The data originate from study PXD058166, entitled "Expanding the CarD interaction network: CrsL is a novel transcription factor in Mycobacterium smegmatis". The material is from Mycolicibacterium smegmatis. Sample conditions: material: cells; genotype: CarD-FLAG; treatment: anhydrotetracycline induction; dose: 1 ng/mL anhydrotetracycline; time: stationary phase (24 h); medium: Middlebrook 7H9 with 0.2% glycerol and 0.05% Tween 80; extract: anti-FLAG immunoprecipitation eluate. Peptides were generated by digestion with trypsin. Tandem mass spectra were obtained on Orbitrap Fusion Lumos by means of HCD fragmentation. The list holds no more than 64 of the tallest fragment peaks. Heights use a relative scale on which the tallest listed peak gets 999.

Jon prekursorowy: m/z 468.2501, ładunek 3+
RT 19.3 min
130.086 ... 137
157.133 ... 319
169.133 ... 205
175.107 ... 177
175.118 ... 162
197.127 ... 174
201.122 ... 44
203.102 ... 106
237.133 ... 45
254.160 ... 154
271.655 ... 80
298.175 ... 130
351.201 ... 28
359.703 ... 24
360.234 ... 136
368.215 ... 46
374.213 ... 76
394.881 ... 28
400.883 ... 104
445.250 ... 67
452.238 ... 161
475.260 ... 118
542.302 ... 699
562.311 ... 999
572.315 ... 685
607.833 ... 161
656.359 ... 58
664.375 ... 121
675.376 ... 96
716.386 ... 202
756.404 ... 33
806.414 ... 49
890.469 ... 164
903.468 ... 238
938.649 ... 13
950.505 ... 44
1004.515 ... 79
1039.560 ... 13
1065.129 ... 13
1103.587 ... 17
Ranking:
1. TTPVTPMTVDGKR | 0.99
Modified residues: none; Chemical formula: C59H103N17O20S; Bond coverage: 9 of 12; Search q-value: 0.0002; Residues the ladder does not order: T8-V9, G11-K12
Peak annotations: a2 (175.107), y1 (175.118), b2 (203.102), internal TPV (298.175), y3 (360.234), y11^3 (400.883), y8^2 (452.238), y4 (475.260), y6 (675.376), y7 (806.414), y8 (903.468), y9 (1004.515), y10 (1103.587)
Probably co-isolated: LAPRPVERPPVDPAAQR, 4+, precursor 468.02. Ions: y3 (374.213), y4 (445.250), y5 (542.302), y9 (950.505)